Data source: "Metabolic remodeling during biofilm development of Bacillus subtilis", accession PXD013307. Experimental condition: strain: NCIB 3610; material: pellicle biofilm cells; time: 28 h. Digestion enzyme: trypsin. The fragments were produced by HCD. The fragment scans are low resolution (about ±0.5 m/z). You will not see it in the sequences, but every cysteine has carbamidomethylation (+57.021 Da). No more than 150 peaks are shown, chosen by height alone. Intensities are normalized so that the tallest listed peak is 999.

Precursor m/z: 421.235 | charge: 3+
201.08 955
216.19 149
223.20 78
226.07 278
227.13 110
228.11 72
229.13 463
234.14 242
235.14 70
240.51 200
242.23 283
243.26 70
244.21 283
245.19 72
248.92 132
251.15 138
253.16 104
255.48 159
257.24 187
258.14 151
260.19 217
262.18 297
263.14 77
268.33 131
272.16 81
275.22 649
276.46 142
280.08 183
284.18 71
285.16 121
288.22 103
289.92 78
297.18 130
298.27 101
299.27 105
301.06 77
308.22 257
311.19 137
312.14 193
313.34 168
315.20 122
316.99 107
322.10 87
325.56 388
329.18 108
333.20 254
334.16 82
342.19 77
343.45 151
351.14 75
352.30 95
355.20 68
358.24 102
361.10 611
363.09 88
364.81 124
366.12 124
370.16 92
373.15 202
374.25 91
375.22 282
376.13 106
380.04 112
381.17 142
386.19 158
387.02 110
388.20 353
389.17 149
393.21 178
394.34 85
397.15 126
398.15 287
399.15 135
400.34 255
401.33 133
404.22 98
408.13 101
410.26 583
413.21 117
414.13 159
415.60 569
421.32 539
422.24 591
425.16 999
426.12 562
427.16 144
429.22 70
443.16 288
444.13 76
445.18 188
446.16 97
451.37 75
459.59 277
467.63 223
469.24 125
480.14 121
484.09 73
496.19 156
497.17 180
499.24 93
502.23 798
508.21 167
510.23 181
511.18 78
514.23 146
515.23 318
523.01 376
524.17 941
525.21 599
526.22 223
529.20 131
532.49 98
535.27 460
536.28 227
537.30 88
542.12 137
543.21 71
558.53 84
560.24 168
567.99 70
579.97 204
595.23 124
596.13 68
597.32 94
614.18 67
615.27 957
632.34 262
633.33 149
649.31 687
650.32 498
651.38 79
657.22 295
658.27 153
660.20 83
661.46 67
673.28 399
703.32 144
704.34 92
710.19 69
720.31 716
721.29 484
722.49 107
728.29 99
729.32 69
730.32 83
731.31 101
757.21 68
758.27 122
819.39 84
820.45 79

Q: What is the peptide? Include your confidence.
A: QAENVANFLKK - secure, 99%

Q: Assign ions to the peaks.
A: 275.22 -> y2 | 301.06 -> a3 | 325.56 -> y5^2 | 361.10 -> y6^2 | 388.20 -> y3 | 410.26 -> y7^2 | 443.16 -> b4 | 444.13 -> b4 M+1 | 535.27 -> y4 | 542.12 -> b5 | 649.31 -> y5 | 710.19 -> b7-NH3 | 720.31 -> y6 | 819.39 -> y7

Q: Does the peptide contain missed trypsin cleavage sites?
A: 1 left uncut: after K10.

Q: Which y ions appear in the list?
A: y2, y3, y4, y5, y6 and y7.